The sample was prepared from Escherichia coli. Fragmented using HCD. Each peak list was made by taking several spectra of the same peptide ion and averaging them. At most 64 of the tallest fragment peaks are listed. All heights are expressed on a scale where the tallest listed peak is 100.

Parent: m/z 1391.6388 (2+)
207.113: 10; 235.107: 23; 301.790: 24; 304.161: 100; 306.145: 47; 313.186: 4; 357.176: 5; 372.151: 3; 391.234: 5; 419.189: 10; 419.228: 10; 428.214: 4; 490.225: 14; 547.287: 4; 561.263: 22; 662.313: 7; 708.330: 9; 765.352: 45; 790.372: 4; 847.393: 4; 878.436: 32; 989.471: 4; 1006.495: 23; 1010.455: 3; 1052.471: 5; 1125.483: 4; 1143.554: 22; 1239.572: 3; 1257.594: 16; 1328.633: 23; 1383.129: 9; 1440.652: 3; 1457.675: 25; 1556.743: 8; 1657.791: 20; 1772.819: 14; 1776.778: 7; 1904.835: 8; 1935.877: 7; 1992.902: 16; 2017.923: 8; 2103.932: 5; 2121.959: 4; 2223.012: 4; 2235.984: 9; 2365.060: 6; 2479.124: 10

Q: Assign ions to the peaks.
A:
ion	m/z
y2 +ER	304.161
y3 +D	419.189
y4 +A	490.225
y5 +A	561.263
y6 +F	708.330
y7 +G	765.352
y8 +L	878.436
y9 +Q	1006.495
y10 +H	1143.554
y11 +N	1257.594
y12 +A	1328.633
y13 +E	1457.675
y14 +V	1556.743
y15 +T	1657.791
y16 +D	1772.819
y17 +Y	1935.877
y18 +G	1992.902
y20 +DQ	2235.984
b2 +AY	235.107
b3 +A	306.145
b4 +L	419.228
b5 +Q	547.287
b6 +D	662.313
b7 +Q	790.372
b8 +G	847.393
b9 +Y	1010.455
b10 +D	1125.483
b16	1776.778
b17 +Q	1904.835
b18 +L	2017.923
b23	2479.124
y9-NH3	989.471
y13-NH3	1440.652
y19-NH3	2103.932
y19-NH3++	1052.471
a2	207.113
a4	391.234
prec-NH3++	1383.129
int ALQ	313.186
int LQD	357.176
int QDQ	372.151
int ALQD	428.214

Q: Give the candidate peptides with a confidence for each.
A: AYALQDQGYDTVEANHQLGFAADER (confidence 0.99)

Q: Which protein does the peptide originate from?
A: GTP cyclohydrolase-2 (ribA, P0A7I7), residues 104 to 128.

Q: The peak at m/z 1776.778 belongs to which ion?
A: The ion at m/z 1776.778 is b16, corresponding to the first 16 residues (AYALQDQGYDTVEANH), charge 1+.

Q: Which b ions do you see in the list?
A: b2, b3, b4, b5, b6, b7, b8, b9, b10, b16, b17, b18 and b23.

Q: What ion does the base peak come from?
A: The m/z 304.161 peak is y2, meaning the last 2 residues (ER), charge 1+.